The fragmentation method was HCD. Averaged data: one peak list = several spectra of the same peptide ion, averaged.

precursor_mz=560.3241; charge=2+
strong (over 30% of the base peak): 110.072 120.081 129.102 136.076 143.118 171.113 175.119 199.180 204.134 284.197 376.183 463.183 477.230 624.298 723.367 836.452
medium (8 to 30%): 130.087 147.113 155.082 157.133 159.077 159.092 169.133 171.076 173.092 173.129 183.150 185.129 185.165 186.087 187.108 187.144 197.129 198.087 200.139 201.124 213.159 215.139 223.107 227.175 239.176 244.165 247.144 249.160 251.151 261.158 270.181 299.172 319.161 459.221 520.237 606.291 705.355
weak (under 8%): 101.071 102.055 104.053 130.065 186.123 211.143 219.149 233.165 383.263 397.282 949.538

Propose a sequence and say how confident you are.
GIIIVFTGN[Deamidated]GK (0.99)

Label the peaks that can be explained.
  120.081 imm F
  129.102 y1-H2O
  130.087 y1-NH3
  143.118 a2
  147.113 y1
  159.077 int. TG
  171.113 b2
  185.165 int. IV-CO
  186.123 y2-H2O
  187.108 y2-NH3
  199.180 int. II-CO
  204.134 y2
  213.159 int. IV
  219.149 int. VF-CO
  227.175 int. II
  247.144 int. VF
  284.197 b3
  319.161 y3
  376.183 y4
  397.282 b4
  459.221 y5-H2O
  477.230 y5
  606.291 y6-H2O
  624.298 y6
  705.355 y7-H2O
  723.367 y7
  836.452 y8
  949.538 y9

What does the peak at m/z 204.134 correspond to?
m/z 204.134 = y2; the last 2 residues (GK), charge 1+.

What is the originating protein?
Corrinoid adenosyltransferase (btuR, P0A9H5), residues 29 to 39.

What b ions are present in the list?
b2, b3 and b4.